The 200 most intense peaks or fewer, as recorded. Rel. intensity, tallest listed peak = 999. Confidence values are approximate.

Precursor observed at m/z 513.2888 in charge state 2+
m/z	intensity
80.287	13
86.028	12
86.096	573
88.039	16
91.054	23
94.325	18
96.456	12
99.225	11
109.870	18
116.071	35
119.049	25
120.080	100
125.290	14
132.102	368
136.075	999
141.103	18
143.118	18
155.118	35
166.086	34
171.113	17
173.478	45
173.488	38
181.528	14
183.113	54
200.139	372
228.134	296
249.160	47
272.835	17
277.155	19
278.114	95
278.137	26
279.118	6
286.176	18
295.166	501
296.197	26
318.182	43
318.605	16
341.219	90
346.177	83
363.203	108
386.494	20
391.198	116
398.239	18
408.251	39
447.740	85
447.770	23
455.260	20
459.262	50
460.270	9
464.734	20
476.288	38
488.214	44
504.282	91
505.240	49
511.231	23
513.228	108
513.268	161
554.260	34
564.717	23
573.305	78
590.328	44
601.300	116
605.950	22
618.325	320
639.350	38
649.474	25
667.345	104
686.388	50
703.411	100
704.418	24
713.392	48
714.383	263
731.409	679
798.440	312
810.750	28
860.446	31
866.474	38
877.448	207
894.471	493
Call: NIIGGYIYL
How sure: 0.99
Chemical formula: C50H76N10O13
Calculated mass: 1024.5593 Da
Precursor mass error: +3.6 ppm
Cleavages seen: 7 of 8
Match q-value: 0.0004
Protein match: Peroxisomal biogenesis factor 3 (PEX3, P56589)
Position in protein: 134-142
Protein's organism: Homo sapiens
Ion assignments: 132.102 is y1, 295.166 is y2, 408.251 is y3, 798.440 is y7, 228.134 is b2, 341.219 is b3, 398.239 is b4, 455.260 is b5, 618.325 is b6, 731.409 is b7, 894.471 is b8, 277.155 is y2-H2O, 601.300 is b6-NH3, 713.392 is b7-H2O, 714.383 is b7-NH3, 877.448 is b8-NH3, 200.139 is a2, 590.328 is a6, 703.411 is a7, 866.474 is a8, 504.282 is precursor-H2O 2+, 143.118 is int. IG-CO, 171.113 is int. IG, 278.114 is int. GGY, 391.198 is int. IGGY, 86.096 is immonium L/I, 136.075 is immonium Y, 279.118 is int. GGY iso1, 704.418 is a7 iso1

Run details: Sample: Homo sapiens. Sample details: run type: fraction series; strain: SK-N-MC expressing HLA-A*02:01; material: cells; health: Ewing sarcoma; treatment: untreated; extract: HLA class I peptides (bb7.2 immunoprecipitation); fraction: 6. No protease digestion was performed before the peptides were measured. Instrument of acquisition: Orbitrap Fusion.